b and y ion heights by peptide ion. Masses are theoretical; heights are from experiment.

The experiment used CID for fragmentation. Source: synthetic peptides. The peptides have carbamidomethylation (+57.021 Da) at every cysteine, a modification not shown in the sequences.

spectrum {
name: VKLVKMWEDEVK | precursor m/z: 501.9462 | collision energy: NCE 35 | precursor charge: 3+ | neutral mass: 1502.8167
mass	rel_int	Ion
228.17	0.130	b2
246.18	0.160	y2
341.25	0.050	b3
350.23	0.010	b6++
375.22	0.030	y3
403.19	0.020	y6++
440.32	0.040	b4
443.27	0.010	b7++
468.71	0.240	y7++
490.25	0.140	y4
532.76	0.150	y8++
565.31	0.050	b9++
568.42	0.030	b5
582.29	0.180	y9++
619.29	0.040	y5
629.83	0.250	b10++
638.83	1.000	y10++
679.36	0.050	b11++
702.88	0.150	y11++
805.37	0.040	y6
936.41	0.040	y7
}

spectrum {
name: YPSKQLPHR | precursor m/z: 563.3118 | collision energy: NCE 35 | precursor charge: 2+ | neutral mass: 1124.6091
mass	rel_int	Ion
175.12	0.101	y1
261.12	0.067	b2
312.18	0.045	y2
348.16	0.067	b3
359.20	0.011	b6++
389.74	0.124	y6++
409.23	0.506	y3
433.25	0.405	y7++
476.25	0.191	b4
481.78	1.000	y8++
522.31	0.506	y4
604.31	0.101	b5
650.37	0.472	y5
717.39	0.315	b6
778.47	0.169	y6
814.45	0.011	b7
865.50	0.416	y7
951.50	0.214	b8
962.55	0.022	y8
}

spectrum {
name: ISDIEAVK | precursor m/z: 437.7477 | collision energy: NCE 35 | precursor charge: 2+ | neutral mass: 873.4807
mass	rel_int	Ion
147.11	0.030	y1
201.12	0.290	b2
246.18	0.010	y2
316.15	0.050	b3
317.22	0.050	y3
337.69	0.020	y6++
381.21	0.030	y7++
429.23	0.200	b4
446.26	0.060	y4
558.28	0.020	b5
559.34	0.100	y5
629.31	0.010	b6
674.37	1.000	y6
728.38	0.050	b7
761.40	0.610	y7
}

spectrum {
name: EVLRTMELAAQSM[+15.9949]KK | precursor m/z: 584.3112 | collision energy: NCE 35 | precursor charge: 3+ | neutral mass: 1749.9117
mass	rel_int	Ion
211.63	0.043	y3++
229.12	0.043	b2
249.66	0.064	b4++
275.21	0.043	y2
319.17	0.043	y5++
342.20	0.043	b3
354.69	0.213	y6++
390.21	0.319	y7++
422.24	0.170	y3
430.22	0.064	b7++
446.75	0.298	y8++
486.76	0.319	b8++
498.30	0.085	b4
509.28	0.489	y4
511.27	0.106	y9++
522.28	0.234	b9++
557.80	0.362	b10++
576.79	0.149	y10++
599.35	0.043	b5
627.32	0.149	y11++
637.33	0.447	y5
665.35	0.106	b12++
705.37	0.106	y12++
708.37	1.000	y6
730.39	0.234	b6
738.86	0.021	b13++
761.91	0.340	y13++
779.41	0.596	y7
802.91	0.106	b14++
811.44	0.255	y14++
859.43	0.745	b7
892.49	0.170	y8
972.52	0.362	b8
1021.53	0.064	y9
1043.56	0.213	b9
1114.59	0.085	b10
1242.65	0.021	b11
}

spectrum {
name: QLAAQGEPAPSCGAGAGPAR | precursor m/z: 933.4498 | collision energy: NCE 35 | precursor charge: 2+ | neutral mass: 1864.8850
mass	rel_int	Ion
384.22	0.020	b4
400.23	0.050	y4
471.27	0.010	y5
512.28	0.030	b5
528.29	0.070	y6
569.30	0.010	b6
584.78	0.050	y13++
656.35	0.050	y8
698.35	0.150	b7
741.84	0.040	y16++
777.36	0.060	y17++
812.88	0.060	y18++
816.38	0.030	y9
866.44	0.130	b9
869.42	0.020	y19++
903.41	0.020	y10
1000.46	0.510	y11
1050.52	0.010	b11
1071.50	0.030	y12
1168.55	1.000	y13
1210.55	0.010	b12
1297.60	0.050	y14
1338.61	0.030	b14
1354.62	0.210	y15
1466.67	0.040	b16
1482.68	0.060	y16
1553.71	0.030	y17
1624.75	0.010	y18
1691.78	0.010	b19
}

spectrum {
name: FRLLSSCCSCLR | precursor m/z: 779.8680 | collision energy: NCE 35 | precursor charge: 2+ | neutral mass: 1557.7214
mass	rel_int	Ion
288.20	0.105	y2
304.18	0.158	b2
417.26	0.079	b3
428.17	0.026	y6++
448.23	0.066	y3
471.68	0.026	y7++
512.74	0.039	b8++
515.20	0.039	y8++
530.34	0.145	b4
535.27	0.211	y4
556.25	0.039	b9++
571.74	0.053	y9++
617.38	0.145	b5
628.28	0.066	y10++
636.27	0.092	b10++
692.81	0.105	b11++
695.30	0.276	y5
704.41	0.355	b6
706.33	0.224	y11++
855.33	0.250	y6
864.44	0.132	b7
942.36	0.408	y7
1024.47	0.132	b8
1029.39	1.000	y8
1111.50	0.132	b9
1142.48	0.408	y9
1255.56	0.776	y10
1271.53	0.197	b10
1384.62	0.263	b11
}

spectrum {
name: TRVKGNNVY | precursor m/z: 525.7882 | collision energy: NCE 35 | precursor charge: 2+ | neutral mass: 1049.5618
mass	rel_int	Ion
182.08	0.054	y1
258.16	0.214	b2
281.15	0.054	y2
328.70	0.071	b6++
357.22	0.250	b3
385.72	0.179	b7++
395.19	0.125	y3
435.25	1.000	b8++
475.26	0.018	y8++
485.32	0.375	b4
542.34	0.036	b5
656.38	0.143	b6
694.35	0.036	y6
770.43	0.125	b7
793.42	0.054	y7
869.50	0.036	b8
}